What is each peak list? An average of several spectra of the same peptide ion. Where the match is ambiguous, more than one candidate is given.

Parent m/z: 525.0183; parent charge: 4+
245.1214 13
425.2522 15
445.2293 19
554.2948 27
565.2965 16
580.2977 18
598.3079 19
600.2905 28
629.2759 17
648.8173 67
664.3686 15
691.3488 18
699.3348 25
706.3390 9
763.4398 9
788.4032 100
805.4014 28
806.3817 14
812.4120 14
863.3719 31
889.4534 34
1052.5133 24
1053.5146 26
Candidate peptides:
  LGAATTTANPFYTPHEIHR, 0.90
Calculated mass: 2096.0439 Da
Intensity explained: 67%
Cleavages seen: 8 of 18
Order not shown by the fragments: L1-N9, I17-R19
Explained peaks:
425.2522 y3
554.2948 y4
691.3488 y5
788.4032 y6
889.4534 y7
445.2293 y7^2+
1052.5133 y8
600.2905 y9^2+
648.8173 y10^2+
598.3079 b7-H2O
245.1214 int PF
1053.5146 y8 M+1

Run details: In terms of species, the sample is from Zea mays. Fragmentation type: CID.